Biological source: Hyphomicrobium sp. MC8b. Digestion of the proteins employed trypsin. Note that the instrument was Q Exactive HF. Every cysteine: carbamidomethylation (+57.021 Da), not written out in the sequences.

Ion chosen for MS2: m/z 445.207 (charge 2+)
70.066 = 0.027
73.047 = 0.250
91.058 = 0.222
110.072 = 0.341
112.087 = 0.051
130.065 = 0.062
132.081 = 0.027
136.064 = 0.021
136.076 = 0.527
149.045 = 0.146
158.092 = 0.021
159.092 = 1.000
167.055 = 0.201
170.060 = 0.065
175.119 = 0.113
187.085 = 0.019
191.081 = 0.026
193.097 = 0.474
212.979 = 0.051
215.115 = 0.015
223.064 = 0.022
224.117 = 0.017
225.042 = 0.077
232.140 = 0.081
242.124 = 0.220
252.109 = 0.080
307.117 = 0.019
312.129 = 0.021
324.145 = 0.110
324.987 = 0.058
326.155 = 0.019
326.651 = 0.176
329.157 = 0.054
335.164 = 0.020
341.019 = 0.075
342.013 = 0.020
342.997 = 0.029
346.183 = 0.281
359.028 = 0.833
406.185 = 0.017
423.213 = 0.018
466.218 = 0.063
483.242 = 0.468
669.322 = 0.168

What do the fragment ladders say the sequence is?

Precursor (2+) at m/z 445.207: neutral mass 888.399 Da.

Reading the y ions from the C-terminus, with water plus a proton (19.018) as the start:
y1 175.119: +156.101 = R
y2 232.140: +57.021 = G
y3 346.183: +114.043 = N
y4 483.242: +137.059 = H
y5 669.322: +186.080 = W
Step from the final y ion to the whole peptide (MH+): 220.08 = a gap consistent with G + Y

The steps fix <220.08>WHNGR, where a mass stands for residues that they leave open.

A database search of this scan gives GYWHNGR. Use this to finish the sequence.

- GY: calculated 220.085, observed 220.08
The whole peptide comes to 888.399 Da, against 888.399 measured.

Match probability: 0.99
Matched peaks: {"110.072": "Imm-H", "112.087": "Imm-R-NH3", "136.076": "Imm-Y", "158.092": "y1-NH3", "159.092": "Imm-W", "175.119": "y1", "193.097": "a2", "215.115": "y2-NH3", "232.140": "y2", "242.124": "y4++", "252.109": "internal HN", "324.145": "internal WH", "326.651": "y5-NH3++", "329.157": "y3-NH3", "335.164": "y5++", "346.183": "y3", "466.218": "y4-NH3", "483.242": "y4", "669.322": "y5"}